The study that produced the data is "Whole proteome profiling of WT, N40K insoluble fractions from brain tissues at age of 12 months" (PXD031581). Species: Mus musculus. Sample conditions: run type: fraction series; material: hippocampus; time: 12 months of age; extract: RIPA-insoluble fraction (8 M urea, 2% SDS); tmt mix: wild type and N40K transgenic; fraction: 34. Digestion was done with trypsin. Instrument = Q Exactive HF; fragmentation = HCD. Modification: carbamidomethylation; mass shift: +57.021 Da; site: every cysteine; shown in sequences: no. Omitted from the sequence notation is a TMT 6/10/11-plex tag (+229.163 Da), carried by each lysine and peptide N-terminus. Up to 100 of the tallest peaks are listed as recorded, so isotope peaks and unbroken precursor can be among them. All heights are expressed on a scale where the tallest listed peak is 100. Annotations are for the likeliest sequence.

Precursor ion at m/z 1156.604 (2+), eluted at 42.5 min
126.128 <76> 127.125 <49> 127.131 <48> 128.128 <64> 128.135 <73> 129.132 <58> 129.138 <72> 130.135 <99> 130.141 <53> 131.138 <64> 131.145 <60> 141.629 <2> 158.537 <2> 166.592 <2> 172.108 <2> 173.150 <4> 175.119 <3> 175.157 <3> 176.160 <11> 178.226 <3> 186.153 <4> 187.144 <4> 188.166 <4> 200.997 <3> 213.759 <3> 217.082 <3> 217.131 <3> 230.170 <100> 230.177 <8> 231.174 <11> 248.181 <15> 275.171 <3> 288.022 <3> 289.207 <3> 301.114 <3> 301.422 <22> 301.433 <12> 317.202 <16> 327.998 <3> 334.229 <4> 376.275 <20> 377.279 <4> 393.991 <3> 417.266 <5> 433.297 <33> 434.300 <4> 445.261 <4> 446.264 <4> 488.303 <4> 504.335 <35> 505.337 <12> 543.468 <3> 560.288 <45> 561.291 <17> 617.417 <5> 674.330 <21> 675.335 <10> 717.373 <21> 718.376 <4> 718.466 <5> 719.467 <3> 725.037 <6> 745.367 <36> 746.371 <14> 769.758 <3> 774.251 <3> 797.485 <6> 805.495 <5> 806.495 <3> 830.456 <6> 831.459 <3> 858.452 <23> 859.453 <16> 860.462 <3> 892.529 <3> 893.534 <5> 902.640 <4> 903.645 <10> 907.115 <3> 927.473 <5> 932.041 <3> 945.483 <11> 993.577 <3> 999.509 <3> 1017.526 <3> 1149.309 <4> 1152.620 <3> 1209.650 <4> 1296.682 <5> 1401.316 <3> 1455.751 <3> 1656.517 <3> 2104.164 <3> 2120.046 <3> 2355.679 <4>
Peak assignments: [(376.275, "y1"), (433.297, "y2"), (504.335, "y3"), (617.417, "y4"), (718.466, "y5"), (805.495, "y6"), (892.529, "y7"), (993.577, "y8"), (1209.650, "y10"), (1296.682, "y11"), (317.202, "b1"), (445.261, "b2"), (560.288, "b3"), (674.330, "b4"), (745.367, "b5"), (858.452, "b6"), (945.483, "b7"), (927.473, "b7-H2O"), (289.207, "a1"), (417.266, "a2"), (717.373, "a5"), (830.456, "a6"), (217.082, "int. SE"), (301.114, "int. DNA"), (230.170, "whole tag"), (126.128, "reporter ion"), (127.125, "reporter ion"), (127.131, "reporter ion"), (128.128, "reporter ion"), (128.135, "reporter ion"), (129.132, "reporter ion"), (129.138, "reporter ion"), (130.135, "reporter ion"), (130.141, "reporter ion"), (131.138, "reporter ion"), (131.145, "reporter ion"), (231.174, "whole tag isotope"), (377.279, "y1 isotope"), (434.300, "y2 isotope"), (505.337, "y3 isotope"), (561.291, "b3 isotope"), (675.335, "b4 isotope"), (718.376, "a5 isotope"), (719.467, "y5 isotope"), (746.371, "b5 isotope"), (806.495, "y6 isotope"), (831.459, "a6 isotope"), (859.453, "b6 isotope"), (860.462, "b6 2nd isotope")]
Best candidate: SQDNALSASSETSSTLAGK
Estimated confidence: 99%
Share of listed intensity explained: 85% | Backbone bonds with an ion: 17 of 18 | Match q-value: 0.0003 | From protein: Unconventional myosin-IXa (Myo9a, Q8C170) | Neutral mass: 2311.193 Da | Order taken from the database: S10-E11